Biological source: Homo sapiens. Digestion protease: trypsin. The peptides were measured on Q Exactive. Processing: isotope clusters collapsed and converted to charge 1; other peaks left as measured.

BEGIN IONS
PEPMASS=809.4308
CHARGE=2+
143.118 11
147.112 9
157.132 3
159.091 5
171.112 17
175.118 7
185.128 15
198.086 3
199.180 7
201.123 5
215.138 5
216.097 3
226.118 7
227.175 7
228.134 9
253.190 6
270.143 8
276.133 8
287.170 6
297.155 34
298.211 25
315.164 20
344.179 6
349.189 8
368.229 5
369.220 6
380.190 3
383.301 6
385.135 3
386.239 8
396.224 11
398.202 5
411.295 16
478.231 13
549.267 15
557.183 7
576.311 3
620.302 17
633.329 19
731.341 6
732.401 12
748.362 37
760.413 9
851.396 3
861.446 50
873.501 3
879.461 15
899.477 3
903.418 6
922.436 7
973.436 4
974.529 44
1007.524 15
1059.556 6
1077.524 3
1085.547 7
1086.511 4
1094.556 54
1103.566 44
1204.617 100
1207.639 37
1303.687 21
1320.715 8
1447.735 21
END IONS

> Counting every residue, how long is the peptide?
It has 16 residues.

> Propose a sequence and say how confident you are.
VAGSVTELIQAAEAMK (99%)

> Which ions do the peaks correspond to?
| m/z | ion |
|---|---|
| 143.118 | a2 |
| 147.112 | y1 |
| 171.112 | b2 |
| 198.086 | int(AGS-H2O) |
| 199.180 | int(LI-CO) |
| 201.123 | int(VT) |
| 216.097 | int(AGS) |
| 227.175 | int(LI) |
| 228.134 | b3 |
| 287.170 | a4 |
| 297.155 | b4-H2O |
| 315.164 | b4 |
| 344.179 | int(TEL) |
| 349.189 | y3 |
| 396.224 | b5-H2O |
| 478.231 | y4 |
| 549.267 | y5 |
| 620.302 | y6 |
| 731.341 | y7-NH3 |
| 748.362 | y7 |
| 861.446 | y8 |
| 974.529 | y9 |
| 1103.566 | y10 |
| 1204.617 | y11 |
| 1303.687 | y12 |
| 1447.735 | y14 |

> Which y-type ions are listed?
y1, y3, y4, y5, y6, y7, y8, y9, y10, y11, y12 and y14.

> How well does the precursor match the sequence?
The calculated m/z equals 809.4295; accordingly, the error equals +1.7 ppm.